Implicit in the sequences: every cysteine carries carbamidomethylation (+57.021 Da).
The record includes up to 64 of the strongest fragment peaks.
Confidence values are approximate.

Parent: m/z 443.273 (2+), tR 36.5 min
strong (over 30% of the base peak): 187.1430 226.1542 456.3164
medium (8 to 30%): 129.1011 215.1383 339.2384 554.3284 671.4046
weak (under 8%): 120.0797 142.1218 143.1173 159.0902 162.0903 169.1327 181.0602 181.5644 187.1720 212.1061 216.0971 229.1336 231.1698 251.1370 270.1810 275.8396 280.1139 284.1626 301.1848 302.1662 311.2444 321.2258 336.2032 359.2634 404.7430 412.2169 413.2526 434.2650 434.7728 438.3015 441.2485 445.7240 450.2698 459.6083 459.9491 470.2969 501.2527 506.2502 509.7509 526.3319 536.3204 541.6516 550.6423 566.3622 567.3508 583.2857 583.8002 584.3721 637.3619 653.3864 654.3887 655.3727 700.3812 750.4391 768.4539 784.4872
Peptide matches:
1) TLSQPKIV (99%)
Calculated mass: 884.5331 Da | Explained intensity: 72% | Source protein: Beta-2-microglobulin (B2M, P61769) | Organism: Homo sapiens | Measured neutral mass: 884.531 Da | Residues the ladder does not order: none
Annotated peaks: a(2) (187.1430); b(2) (215.1383); int. SQ (216.0971); int. PK (226.1542); y(2) (231.1698); b(3)-18 (284.1626); b(3) (302.1662); y(6)^2 (336.2032); int. PKI (339.2384); y(3) (359.2634); b(4)-18 (412.2169); parent-18^2 (434.2650); y(4)-18 (438.3015); y(4) (456.3164); y(5)-17 (567.3508); y(5) (584.3721); b(6)-18 (637.3619); y(6)-18 (653.3864); y(6)-17 (654.3887); b(6) (655.3727); y(6) (671.4046); b(7)-18 (750.4391); b(7) (768.4539); y(7) (784.4872)

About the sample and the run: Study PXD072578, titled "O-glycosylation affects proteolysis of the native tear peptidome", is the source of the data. The biological material was derived from Homo sapiens. Sample details: material: tear fluid; extract: endogenous peptides (10 kDa filtrate). The samples were not digested with a protease. Fragmentation: HCD; instrument: Orbitrap Eclipse.